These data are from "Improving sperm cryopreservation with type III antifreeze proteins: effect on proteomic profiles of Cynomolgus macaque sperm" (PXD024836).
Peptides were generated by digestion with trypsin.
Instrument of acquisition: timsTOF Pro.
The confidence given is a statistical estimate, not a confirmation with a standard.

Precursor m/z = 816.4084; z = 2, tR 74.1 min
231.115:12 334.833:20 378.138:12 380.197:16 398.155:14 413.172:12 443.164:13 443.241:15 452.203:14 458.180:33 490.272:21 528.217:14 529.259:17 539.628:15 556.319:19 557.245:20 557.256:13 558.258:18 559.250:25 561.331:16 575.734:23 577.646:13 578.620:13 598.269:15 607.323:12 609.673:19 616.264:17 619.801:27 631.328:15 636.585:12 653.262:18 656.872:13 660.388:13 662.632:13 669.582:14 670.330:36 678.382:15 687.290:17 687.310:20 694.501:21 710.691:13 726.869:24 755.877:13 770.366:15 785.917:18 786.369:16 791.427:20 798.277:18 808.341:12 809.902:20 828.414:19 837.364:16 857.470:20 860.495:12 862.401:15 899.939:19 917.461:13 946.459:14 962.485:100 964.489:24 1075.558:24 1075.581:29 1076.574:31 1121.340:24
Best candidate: DLDNVLGNMGIELTK
P(correct): 90%
PTMs: none; Chemical formula: C69H118N18O25S; Backbone bonds with an ion: 5 of 14; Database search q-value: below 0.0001; Observed mass: 1630.802 Da; Stretches of unproven order: D1-N4, G7-N8, G10-K15
Ions assigned:
| m/z | ion |
|---|---|
| 660.388 | y6 |
| 791.427 | y7 |
| 962.485 | y9 |
| 1075.581 | y10 |
| 458.180 | b4 |
| 557.256 | b5 |
| 670.330 | b6 |
| 529.259 | a5 |